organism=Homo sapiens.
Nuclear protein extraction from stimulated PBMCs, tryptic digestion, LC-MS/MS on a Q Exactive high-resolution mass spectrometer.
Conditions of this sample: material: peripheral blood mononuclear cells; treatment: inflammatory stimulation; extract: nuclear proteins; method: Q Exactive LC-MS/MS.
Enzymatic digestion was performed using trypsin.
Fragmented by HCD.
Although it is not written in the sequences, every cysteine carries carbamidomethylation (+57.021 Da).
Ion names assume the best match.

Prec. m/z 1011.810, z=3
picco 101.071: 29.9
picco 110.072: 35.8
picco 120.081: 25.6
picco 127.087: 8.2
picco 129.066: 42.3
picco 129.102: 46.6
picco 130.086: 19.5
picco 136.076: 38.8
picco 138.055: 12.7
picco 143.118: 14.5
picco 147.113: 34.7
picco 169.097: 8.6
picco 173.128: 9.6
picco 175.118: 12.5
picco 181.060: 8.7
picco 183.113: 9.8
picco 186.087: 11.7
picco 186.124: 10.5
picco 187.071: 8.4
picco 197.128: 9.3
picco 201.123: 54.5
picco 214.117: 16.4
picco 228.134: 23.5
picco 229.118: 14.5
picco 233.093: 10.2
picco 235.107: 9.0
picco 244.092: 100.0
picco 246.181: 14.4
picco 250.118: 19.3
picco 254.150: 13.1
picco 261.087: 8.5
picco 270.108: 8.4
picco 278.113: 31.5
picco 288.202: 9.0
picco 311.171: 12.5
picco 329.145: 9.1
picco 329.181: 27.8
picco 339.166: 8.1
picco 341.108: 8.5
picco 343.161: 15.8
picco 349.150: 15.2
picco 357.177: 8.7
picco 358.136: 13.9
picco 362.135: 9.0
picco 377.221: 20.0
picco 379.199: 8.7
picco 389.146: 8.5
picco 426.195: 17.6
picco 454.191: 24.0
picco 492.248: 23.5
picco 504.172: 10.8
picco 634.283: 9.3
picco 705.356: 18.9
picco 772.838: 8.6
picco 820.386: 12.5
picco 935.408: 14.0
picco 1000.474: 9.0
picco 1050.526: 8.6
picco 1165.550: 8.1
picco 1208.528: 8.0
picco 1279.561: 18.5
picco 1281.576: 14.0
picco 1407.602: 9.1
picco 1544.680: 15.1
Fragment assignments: 244.092 [b3+]; 201.123 [int DI-CO]; 129.102 [y1-H2O+]; 129.066 [b2+]; 136.076 [immonium Y]; 110.072 [immonium H]; 147.113 [y1+]; 278.113 [int NY]; 101.071 [a2+]; 329.181 [a4+]; 454.191 [b5-NH3+]; 492.248 [y4+]; 228.134 [int IN]; 377.221 [y3+]; 130.086 [y1-NH3+]; 250.118 [int NY-CO]; 705.356 [y6+]; 1279.561 [y11+]; 214.117 [int NV]; 343.161 [int DIN]; 349.150 [int NYA]; 1544.680 [y13+]; 229.118 [int DI]; 246.181 [y2+]; 935.408 [y8+]; 820.386 [y7+]; 186.087 [int AN]; 504.172 [int CIDD]; 186.124 [int NV-CO]; 634.283 [b6+]; 329.145 [int NVD]; 235.107 [int YA]; 1000.474 [y18++]; 357.177 [b4+]; 772.838 [y13++]; 389.146 [int CID]; 187.071 [int AD]; 339.166 [b4-H2O+]; 1208.528 [y10+]
Peptide matches:
- GADINYANVDGLTALHQACIDDNVDMVK via the M+1 peak	probable
Elemental formula: C127H202N36O46S2 | Theoretical neutral mass: 3031.4015 Da | Matched intensity: 75% | Backbone bonds with an ion: 15 of 27 | Protein match: Protein phosphatase 1 regulatory subunit 12A (PPP1R12A, O14974) | Residues: 63-90 | Measured neutral mass: 3032.408 Da (M+1 peak)